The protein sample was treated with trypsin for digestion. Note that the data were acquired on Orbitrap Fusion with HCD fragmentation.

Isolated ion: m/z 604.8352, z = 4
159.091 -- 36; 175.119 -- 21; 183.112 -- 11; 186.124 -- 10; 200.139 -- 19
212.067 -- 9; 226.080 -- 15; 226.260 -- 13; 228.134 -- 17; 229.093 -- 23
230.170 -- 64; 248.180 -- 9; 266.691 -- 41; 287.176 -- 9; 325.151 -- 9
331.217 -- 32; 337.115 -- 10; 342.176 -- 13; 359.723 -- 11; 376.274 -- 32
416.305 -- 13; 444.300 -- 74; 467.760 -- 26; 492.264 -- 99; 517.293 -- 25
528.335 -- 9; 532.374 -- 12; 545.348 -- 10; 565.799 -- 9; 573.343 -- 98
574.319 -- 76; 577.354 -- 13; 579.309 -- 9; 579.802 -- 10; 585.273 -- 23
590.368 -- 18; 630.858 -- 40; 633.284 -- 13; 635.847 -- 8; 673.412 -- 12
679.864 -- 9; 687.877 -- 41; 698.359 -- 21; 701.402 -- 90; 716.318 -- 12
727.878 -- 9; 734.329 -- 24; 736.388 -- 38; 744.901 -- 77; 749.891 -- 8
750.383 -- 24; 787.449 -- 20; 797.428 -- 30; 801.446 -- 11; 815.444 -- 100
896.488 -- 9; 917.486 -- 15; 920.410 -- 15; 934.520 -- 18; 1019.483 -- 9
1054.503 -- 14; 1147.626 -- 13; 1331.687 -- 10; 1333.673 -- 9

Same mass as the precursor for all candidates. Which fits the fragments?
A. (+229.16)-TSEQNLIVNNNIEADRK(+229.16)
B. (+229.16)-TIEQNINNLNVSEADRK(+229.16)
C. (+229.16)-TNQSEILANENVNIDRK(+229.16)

Choice B, (+229.16)-TIEQNINNLNVSEADRK(+229.16).

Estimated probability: 99%
Ions assigned:
mz,ion
376.274,y1
532.374,y2
266.691,y2^2+
359.723,y4^2+
934.520,y6
467.760,y6^2+
517.293,y7^2+
1147.626,y8
574.319,y8^2+
630.858,y9^2+
687.877,y10^2+
744.901,y11^2+
801.446,y12^2+
331.217,b1
444.300,b2
573.343,b3
701.402,b4
815.444,b5
917.486,y6-NH3
565.799,y8-NH3^2+
736.388,y11-NH3^2+
797.428,b5-H2O
416.305,a2
545.348,a3
787.449,a5
200.139,internal-NI-CO
228.134,internal-NI
229.093,internal-NN
342.176,internal-NIN
230.170,tag ion